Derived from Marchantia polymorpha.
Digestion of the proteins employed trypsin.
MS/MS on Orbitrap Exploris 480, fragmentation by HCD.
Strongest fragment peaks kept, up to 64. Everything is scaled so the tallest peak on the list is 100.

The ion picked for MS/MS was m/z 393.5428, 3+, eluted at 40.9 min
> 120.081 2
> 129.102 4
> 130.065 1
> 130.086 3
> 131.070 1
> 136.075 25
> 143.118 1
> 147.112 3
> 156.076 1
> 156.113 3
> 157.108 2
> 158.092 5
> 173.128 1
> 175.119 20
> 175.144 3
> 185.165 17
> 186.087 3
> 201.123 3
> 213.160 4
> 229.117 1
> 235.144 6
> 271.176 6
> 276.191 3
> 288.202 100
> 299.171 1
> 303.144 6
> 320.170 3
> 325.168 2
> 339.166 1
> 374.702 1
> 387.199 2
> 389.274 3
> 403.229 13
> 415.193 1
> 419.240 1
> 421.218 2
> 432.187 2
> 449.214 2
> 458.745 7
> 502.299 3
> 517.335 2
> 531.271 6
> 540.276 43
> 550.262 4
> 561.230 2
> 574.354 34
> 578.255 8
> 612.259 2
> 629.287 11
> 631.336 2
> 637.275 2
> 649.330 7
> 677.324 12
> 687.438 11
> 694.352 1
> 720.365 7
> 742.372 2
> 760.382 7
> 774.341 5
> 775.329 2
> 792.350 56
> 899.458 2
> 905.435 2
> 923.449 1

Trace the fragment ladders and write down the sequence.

The precursor has m/z 393.5428 and charge 3+, which gives a neutral mass of 1177.607 Da.

From the C-terminus, the y series, with water plus one proton (19.018) as its origin:
y1 175.119: +156.101 = R
y2 288.202: +113.083 = L/I
y3 403.229: +115.027 = D
y4 502.299: +99.070 = V
y5 631.336: +129.037 = E
y6 760.382: +129.046 = E
Delta mass, final y ion to intact peptide (MH+): 418.23 = a stretch that the mass alone does not identify

Reading the b ions from the N-terminus, with a proton (1.007) as the start:
b? 419.240: +418.233 = a stretch that the mass alone does not identify
b? 677.324: +258.084 = tentatively E + E

Reading, N- to C-terminus: [418.233 Da]EEVDLR (unresolved stretches are given as masses). Each L may be isoleucine.

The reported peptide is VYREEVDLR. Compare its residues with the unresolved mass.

VYR weighs 418.233, for the gap of 418.233.
Total: 1177.609 Da calculated, 1177.607 Da from the precursor.

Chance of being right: 99%
Peak labels: 175.119 y1, 288.202 y2, 403.229 y3, 502.299 y4, 631.336 y5, 760.382 y6, 458.745 y7 2+, 540.276 y8 2+, 419.240 b3, 677.324 b5, 339.166 b5 2+, 157.108 y1-H2O, 158.092 y1-NH3, 271.176 y2-NH3, 742.372 y6-H2O, 899.458 y7-NH3, 531.271 y8-H2O 2+, 235.144 a2, 649.330 a5, 201.123 int(EV-CO), 229.117 int(EV), 320.170 int(YR), 415.193 int(REE), 449.214 int(YRE), 578.255 int(YREE), 136.075 imm. Y